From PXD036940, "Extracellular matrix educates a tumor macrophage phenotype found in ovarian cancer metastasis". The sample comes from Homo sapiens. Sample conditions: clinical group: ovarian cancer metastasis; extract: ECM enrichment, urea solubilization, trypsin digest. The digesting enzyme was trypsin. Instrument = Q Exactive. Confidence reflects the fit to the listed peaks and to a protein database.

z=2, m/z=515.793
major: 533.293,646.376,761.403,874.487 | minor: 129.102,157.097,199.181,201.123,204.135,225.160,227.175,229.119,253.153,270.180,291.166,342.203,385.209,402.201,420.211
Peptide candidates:
#1 (+43.01)-ILDLIESGK 0.80
Measured neutral mass: 1029.571 Da
Explained peaks: y_7 = 761.403, y_8 = 874.487, y_6 = 646.376, y_5 = 533.293, y_3 = 291.166, y_4 = 420.211, int LDL = 342.203, a_1 = 129.102, y_4-H2O = 402.201, b_1 = 157.097, int LD = 229.119, int LI-CO = 199.181, b_3 = 385.209, y_2 = 204.135, int LI = 227.175, int LD-CO = 201.123, b_2 = 270.180